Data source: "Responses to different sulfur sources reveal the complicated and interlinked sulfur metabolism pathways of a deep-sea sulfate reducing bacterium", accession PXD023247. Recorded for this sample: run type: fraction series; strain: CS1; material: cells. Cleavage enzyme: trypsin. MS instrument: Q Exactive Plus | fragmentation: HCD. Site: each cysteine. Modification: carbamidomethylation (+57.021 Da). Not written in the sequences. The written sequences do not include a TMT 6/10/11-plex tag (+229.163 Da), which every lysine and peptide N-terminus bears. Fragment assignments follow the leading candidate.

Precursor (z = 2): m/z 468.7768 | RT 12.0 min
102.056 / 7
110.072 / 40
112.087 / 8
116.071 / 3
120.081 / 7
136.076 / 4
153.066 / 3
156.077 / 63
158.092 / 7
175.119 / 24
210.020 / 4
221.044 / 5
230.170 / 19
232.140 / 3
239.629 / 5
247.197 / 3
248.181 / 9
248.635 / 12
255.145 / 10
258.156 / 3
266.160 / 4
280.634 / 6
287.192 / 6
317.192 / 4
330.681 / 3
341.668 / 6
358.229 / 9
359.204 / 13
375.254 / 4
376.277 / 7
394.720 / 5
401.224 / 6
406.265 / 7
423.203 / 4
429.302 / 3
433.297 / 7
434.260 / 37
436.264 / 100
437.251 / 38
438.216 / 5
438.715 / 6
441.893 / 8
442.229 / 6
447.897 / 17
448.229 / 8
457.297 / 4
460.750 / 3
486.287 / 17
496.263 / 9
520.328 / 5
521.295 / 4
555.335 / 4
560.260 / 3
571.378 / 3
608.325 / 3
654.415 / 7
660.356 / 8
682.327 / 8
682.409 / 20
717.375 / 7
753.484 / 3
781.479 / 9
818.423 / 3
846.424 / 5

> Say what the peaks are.
156.077 -> y_1, 255.145 -> y_2, 358.229 -> b_1, 486.287 -> b_3, 682.409 -> b_5, 781.479 -> b_6, 654.415 -> a_5, 753.484 -> a_6, 110.072 -> imm(H), 230.170 -> intact tag

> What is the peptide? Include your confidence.
QGAPVVH - high, 90%

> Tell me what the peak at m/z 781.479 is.
The m/z 781.479 peak is b_6, meaning the first 6 residues (QGAPVV), charge 1+.

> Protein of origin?
4Fe-4S dicluster domain-containing protein (E8L03_11885, A0ABX6NG82), residues 628 to 634; number of other genes with the same peptide: 1.